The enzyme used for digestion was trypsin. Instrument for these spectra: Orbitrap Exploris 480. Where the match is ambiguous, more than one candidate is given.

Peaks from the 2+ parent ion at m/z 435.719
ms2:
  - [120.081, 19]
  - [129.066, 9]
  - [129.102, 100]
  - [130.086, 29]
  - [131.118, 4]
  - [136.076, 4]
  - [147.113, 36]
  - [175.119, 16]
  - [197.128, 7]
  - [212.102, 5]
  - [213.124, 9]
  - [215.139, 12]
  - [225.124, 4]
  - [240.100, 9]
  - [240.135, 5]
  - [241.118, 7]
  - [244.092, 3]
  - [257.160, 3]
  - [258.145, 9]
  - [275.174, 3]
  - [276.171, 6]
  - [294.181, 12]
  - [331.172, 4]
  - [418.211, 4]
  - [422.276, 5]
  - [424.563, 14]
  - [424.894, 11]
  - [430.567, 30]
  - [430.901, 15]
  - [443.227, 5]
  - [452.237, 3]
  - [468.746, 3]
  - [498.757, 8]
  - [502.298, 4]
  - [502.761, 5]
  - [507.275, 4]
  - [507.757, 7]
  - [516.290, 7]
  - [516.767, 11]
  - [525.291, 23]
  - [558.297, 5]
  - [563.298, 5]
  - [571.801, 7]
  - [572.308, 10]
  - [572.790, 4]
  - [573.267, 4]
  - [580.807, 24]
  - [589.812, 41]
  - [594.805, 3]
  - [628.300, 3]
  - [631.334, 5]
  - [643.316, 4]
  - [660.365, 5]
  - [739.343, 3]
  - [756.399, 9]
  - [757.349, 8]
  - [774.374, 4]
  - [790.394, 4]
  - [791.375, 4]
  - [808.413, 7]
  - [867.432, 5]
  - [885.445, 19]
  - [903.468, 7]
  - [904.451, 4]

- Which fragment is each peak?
  m/z 129.10: y1-H2O
m/z 147.11: y1
m/z 130.09: y1-NH3
m/z 240.10: b2
m/z 258.15: y2-NH3
m/z 631.33: y5
m/z 212.10: a2
m/z 502.30: y4
m/z 275.17: y2
m/z 257.16: y2-H2O

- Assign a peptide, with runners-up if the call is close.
  [Gln->pyro-Glu]-QQENIQK, 0.98